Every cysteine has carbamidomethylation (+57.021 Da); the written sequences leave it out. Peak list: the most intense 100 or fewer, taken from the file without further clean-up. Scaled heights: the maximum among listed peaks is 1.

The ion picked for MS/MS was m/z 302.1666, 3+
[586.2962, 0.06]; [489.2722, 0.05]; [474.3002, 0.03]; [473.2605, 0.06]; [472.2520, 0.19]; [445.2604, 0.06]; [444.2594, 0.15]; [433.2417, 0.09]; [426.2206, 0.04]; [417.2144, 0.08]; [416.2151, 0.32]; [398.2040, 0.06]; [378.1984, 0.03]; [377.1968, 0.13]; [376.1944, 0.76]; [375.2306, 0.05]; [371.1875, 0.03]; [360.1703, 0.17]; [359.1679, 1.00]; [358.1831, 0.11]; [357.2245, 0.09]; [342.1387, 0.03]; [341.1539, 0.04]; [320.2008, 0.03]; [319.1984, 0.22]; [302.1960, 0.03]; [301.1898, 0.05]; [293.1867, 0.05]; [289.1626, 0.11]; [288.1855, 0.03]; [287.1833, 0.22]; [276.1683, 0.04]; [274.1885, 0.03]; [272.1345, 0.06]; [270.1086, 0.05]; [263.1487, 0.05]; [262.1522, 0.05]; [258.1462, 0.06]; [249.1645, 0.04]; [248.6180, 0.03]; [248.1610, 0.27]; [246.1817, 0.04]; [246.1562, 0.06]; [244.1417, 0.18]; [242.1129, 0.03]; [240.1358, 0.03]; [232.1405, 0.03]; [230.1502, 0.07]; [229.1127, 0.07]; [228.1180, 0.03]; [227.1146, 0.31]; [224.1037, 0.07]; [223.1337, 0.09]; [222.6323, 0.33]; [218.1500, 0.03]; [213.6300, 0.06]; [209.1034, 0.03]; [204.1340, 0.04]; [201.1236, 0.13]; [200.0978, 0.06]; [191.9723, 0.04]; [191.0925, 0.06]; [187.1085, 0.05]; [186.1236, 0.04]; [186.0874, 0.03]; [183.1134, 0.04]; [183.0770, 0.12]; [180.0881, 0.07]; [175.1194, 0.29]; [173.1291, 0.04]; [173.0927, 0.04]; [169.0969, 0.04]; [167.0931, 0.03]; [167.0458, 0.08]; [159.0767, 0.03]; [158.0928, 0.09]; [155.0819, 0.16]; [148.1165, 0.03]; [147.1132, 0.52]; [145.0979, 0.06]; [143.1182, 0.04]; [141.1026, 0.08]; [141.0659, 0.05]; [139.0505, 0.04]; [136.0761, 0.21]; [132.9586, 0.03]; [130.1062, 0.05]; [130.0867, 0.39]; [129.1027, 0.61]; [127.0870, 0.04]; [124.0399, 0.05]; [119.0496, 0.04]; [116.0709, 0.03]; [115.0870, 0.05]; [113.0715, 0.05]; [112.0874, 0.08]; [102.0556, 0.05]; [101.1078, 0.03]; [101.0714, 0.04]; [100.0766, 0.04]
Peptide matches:
1. SRDINATK, very strong
Chemical formula: C36H65N13O14
Share of listed intensity explained: 49%
Cleavages seen: 6 of 7
Taxon: Chlorella vulgaris
Observed mass: 903.478 Da
Peptide ends: one end was not made by the enzyme
Marked peaks: 147.1132: y1, 248.1610: y2, 319.1984: y3, 433.2417: y4, 244.1417: b2, 359.1679: b3, 180.0881: b3(2+), 472.2520: b4, 586.2962: b5, 129.1027: y1-H2O, 130.0867: y1-NH3, 230.1502: y2-H2O, 116.0709: y2-NH3(2+), 301.1898: y3-H2O, 416.2151: y4-NH3, 227.1146: b2-NH3, 341.1539: b3-H2O, 342.1387: b3-NH3, 444.2594: a4, 101.1078: immonium K, 112.0874: immonium R-NH3, 130.1062: y1-H2O isotope, 148.1165: y1 isotope, 228.1180: b2-NH3 isotope, 249.1645: y2 isotope, 320.2008: y3 isotope, 360.1703: b3 isotope, 417.2144: y4-NH3 isotope, 445.2604: a4 isotope

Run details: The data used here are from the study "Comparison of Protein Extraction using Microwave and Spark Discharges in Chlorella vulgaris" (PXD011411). Organism of origin: Chlorella vulgaris. The study compares protein extraction from the green alga Chlorella vulgaris by classical microwave treatment and by a self-developed spark discharge (plasma), and looks at protein modifications to judge which method is gentler. Proteins were recovered from the supernatant and the pellet, processed either directly after treatment or after 2 h incubation on ice. The sample: material: whole cells; treatment: spark discharge; extract: pellet; time: directly processed. Proteolytic enzyme: trypsin. Note that the data were acquired on Q Exactive with HCD fragmentation.